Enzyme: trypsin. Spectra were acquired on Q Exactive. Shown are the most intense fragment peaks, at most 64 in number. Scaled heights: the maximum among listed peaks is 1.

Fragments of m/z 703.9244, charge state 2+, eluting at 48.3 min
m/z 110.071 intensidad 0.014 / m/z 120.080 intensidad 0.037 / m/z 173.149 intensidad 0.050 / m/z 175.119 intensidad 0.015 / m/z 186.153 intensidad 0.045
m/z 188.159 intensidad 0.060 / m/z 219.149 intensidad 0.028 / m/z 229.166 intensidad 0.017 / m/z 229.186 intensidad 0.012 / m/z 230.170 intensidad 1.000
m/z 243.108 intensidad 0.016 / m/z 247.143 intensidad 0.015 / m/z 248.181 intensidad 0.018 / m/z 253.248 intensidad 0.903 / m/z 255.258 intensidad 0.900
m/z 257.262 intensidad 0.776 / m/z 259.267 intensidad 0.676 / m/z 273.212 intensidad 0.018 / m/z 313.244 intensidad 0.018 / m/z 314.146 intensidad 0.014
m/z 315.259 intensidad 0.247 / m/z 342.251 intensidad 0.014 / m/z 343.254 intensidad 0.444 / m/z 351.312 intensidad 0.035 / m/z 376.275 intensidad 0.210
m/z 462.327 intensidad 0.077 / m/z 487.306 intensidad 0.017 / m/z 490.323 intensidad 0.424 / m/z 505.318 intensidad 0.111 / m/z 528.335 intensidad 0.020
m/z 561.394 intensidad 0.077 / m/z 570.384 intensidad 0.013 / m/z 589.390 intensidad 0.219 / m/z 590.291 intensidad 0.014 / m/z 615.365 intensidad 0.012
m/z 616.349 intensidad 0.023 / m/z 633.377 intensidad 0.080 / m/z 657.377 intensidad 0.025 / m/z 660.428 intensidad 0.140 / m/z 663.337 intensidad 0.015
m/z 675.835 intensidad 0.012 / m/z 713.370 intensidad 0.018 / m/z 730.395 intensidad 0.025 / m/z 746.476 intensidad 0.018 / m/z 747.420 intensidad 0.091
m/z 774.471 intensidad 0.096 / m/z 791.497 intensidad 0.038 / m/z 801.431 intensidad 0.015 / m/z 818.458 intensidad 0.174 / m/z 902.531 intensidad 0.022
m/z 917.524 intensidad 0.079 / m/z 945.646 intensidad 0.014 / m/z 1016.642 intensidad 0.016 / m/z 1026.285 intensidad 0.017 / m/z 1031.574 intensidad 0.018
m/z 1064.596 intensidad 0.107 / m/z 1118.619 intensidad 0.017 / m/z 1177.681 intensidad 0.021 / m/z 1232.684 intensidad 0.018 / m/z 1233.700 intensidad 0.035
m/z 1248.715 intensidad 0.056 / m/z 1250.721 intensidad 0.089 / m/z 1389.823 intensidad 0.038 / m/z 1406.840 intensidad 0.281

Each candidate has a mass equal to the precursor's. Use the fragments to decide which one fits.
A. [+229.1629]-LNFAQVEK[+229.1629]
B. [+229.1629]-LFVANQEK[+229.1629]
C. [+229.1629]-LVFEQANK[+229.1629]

Candidate B.

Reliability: 99%
Peaks accounted for: 120.08 = F immonium | 230.17 = tag ion | 314.15 = ANQ internal | 315.26 = a1 | 343.25 = b1 | 376.28 = y1 | 462.33 = a2 | 487.31 = y2-H2O | 490.32 = b2 | 505.32 = y2 | 561.39 = a3 | 589.39 = b3 | 615.37 = y3-H2O | 616.35 = y3-NH3 | 633.38 = y3 | 660.43 = b4 | 730.40 = y4-NH3 | 746.48 = a5 | 747.42 = y4 | 774.47 = b5 | 801.43 = y5-NH3 | 818.46 = y5 | 902.53 = b6 | 917.52 = y6 | 1031.57 = b7 | 1064.60 = y7 | 1406.84 = precursor